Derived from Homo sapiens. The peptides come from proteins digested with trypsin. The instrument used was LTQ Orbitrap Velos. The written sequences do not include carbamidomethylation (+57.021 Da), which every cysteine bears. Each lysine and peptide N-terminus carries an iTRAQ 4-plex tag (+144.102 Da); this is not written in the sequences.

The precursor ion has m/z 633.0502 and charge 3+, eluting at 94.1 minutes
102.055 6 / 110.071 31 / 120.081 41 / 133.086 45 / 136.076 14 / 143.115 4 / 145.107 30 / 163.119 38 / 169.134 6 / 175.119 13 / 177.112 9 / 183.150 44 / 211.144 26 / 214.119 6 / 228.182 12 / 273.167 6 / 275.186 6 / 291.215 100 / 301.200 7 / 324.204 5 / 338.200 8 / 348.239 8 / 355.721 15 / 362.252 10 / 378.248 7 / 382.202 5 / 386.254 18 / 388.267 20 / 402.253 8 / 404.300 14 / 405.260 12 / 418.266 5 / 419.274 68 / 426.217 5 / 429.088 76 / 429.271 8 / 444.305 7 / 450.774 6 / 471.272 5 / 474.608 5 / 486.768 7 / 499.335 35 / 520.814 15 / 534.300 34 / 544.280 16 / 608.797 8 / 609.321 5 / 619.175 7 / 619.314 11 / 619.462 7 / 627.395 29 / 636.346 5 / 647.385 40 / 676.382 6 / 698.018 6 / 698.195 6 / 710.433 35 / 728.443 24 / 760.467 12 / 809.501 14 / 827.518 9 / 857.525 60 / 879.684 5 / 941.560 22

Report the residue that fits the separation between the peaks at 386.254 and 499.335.
Subtraction gives 113.081, which matches the residue mass of leucine or isoleucine (L/I) (113.084).

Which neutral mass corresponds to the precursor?
By the relation M = (m/z − 1.00728) × 3, M is 1896.129 Da.

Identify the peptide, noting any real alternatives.
QLLQTVNVPIIDGAK - firm, 99%

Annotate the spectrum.
145.11 [tag ion]; 183.15 [internal PI-28]; 211.14 [internal PI]; 214.12 [internal VN]; 273.17 [b_1]; 291.22 [y_1]; 362.25 [y_2]; 386.25 [b_2]; 402.25 [y_3-17]; 419.27 [y_3]; 429.27 [y_7^2]; 499.34 [b_3]; 534.30 [y_4]; 627.40 [b_4]; 647.39 [y_5]; 710.43 [b_5-18]; 728.44 [b_5]; 760.47 [y_6]; 809.50 [b_6-18]; 827.52 [b_6]; 857.53 [y_7]; 941.56 [b_7]

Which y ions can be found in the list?
y1, y2, y3, y4, y5, y6 and y7.

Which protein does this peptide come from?
A-kinase anchor protein 12 (AKAP12, Q02952), residues 1373 to 1387.